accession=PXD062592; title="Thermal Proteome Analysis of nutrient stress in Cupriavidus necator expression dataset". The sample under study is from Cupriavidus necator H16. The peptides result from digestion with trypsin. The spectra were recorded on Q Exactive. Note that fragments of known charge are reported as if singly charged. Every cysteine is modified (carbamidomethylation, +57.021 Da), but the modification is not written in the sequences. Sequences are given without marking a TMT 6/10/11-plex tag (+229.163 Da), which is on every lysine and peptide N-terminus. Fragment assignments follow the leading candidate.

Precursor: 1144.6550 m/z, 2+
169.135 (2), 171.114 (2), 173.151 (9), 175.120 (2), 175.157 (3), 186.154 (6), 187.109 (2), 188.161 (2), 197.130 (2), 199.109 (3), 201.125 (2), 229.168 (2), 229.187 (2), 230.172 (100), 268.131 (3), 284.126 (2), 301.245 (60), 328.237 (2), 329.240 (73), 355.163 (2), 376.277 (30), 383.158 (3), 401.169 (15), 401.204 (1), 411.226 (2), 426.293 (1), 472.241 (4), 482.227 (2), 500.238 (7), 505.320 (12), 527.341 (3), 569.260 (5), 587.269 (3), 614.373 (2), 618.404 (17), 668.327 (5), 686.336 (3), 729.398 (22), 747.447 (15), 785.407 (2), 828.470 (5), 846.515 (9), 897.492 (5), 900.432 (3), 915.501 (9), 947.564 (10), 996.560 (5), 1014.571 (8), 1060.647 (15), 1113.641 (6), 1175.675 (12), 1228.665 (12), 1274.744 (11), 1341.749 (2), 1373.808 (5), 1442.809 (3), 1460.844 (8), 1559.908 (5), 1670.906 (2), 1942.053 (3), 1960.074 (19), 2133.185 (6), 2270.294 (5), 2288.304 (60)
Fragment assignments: 230.172 (cleaved tag), 329.240 (b1), 2288.304 (precursor), 301.245 (a1), 376.277 (y1), 729.398 (b5), 1960.074 (y16), 618.404 (y3), 1060.647 (y7), 401.169 (int(PTSD)), 747.447 (y4), 1175.675 (y8), 505.320 (y2), 1228.665 (b10), 1274.744 (y9), 947.564 (y6), 846.515 (y5), 915.501 (b7), 1460.844 (y11), 1014.571 (b8), 500.238 (int(PTSDV)), 1113.641 (b9), 996.560 (b8-H2O), 828.470 (b6), 1559.908 (y12), 897.492 (b7-H2O), 1373.808 (y10), 587.269 (int(PTSDVS)), 199.109 (int(PT)), 1442.809 (b12), 527.341 (b3), 1942.053 (y16-H2O), 1670.906 (b14), 1341.749 (b11), 187.109 (int(VS)), 171.114 (int(PT-CO)), 201.125 (int(TV)), 614.373 (b4), 401.204 (int(DVSV)), 426.293 (b2)
Proposed sequence: VPTSDVSVVDLTVELEK
Estimated confidence: 0.99
Molecular formula: C96[13C]8H176N20[15N]2O34; Monoisotopic mass: 2287.2928 Da; Mass error: +1.1 ppm; Intensity explained: 89%; Cleavages seen: 16 of 16; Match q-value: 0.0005; Measured neutral mass: 2287.295 Da; Residues the ladder does not order: none